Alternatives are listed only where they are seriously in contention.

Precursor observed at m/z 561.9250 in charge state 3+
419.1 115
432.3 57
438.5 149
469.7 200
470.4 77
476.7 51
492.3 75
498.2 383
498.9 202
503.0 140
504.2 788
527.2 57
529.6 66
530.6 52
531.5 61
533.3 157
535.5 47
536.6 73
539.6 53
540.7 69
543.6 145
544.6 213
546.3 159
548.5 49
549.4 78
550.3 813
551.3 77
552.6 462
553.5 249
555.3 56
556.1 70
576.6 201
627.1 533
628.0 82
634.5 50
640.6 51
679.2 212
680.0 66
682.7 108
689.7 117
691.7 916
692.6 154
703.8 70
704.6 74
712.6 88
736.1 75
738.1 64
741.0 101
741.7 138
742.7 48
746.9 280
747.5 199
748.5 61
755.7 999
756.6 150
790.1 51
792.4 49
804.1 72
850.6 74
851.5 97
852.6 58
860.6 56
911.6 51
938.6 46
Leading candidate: SSQETFESSHEIFR
Posterior probability: 90%
Alternative assignments: none close
Modifications: none; Elemental formula: C72H106N20O27; Calculated mass: 1682.7536 Da; Intensity explained: 39%; Cleavages seen: 6 of 13; Precursor neutral mass: 1682.753 Da; Order not shown by the fragments: S8-R14
Identified fragments: y12^2 or b13^2 755.7, y11^2 691.7, y12^3 504.2, y10^2 627.1, y9^2 576.6, y4-H2O 546.3, b5 533.3, y7^2 438.5, y8^2 503.0, b4 432.3

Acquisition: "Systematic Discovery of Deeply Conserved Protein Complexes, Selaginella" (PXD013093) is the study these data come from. Sample organism: Selaginella moellendorffii. Sample conditions: run type: fraction series; material: green tissue; extract: native protein extract, size exclusion chromatography; fraction: SEC fraction 26. Digested with trypsin. Measured on Orbitrap Fusion Lumos. Expect fragment mass errors of up to 0.5 m/z.